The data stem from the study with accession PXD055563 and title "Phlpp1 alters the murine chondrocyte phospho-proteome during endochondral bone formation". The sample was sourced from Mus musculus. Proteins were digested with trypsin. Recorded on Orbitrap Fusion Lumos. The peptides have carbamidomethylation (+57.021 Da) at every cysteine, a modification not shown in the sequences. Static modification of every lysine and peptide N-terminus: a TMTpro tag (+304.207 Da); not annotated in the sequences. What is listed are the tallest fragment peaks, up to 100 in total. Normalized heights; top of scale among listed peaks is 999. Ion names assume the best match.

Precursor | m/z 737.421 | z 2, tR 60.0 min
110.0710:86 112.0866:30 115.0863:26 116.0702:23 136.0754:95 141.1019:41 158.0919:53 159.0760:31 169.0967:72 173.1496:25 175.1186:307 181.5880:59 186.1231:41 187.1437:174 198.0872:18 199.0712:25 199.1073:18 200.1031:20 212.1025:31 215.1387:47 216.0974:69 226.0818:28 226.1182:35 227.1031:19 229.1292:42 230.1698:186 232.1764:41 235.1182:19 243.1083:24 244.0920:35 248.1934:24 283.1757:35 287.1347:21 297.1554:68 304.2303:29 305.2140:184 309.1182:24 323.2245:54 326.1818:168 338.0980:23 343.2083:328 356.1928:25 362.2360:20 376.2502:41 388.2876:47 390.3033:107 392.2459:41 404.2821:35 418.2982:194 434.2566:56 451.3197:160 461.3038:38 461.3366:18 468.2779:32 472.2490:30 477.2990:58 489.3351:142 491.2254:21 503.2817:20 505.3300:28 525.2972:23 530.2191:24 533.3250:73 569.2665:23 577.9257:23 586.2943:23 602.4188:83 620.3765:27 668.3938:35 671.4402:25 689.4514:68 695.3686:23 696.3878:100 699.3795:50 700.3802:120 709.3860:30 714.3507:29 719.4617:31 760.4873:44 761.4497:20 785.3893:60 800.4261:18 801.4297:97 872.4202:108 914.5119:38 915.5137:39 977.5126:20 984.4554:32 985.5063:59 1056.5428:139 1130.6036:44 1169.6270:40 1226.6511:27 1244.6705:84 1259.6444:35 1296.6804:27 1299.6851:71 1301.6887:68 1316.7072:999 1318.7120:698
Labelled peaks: 175.12 (y1), 343.21 (y3), 472.25 (y4), 586.29 (y5), 714.35 (y6), 785.39 (y7), 872.42 (y8), 985.51 (y9), 1056.54 (y10), 418.30 (b1), 489.34 (b2), 602.42 (b3), 689.45 (b4), 760.49 (b5), 158.09 (y1-NH3), 229.13 (y2-NH3), 326.18 (y3-NH3), 569.27 (y5-NH3), 671.44 (b4-H2O), 390.30 (a1), 461.34 (a2), 287.13 (internal SAQ), 112.09 (Imm-R-NH3), 305.21 (intact tag)
Top hit: LAISAQNEPAR [99%]
PTMs: only the fixed ones
Chemical formula: C57[13C]7H109N17[15N]2O20
Theoretical neutral mass: 1472.8272 Da
Source protein: Small subunit processome component 20 homolog (Utp20, Q5XG71)
Order not shown by the fragments: P9-A10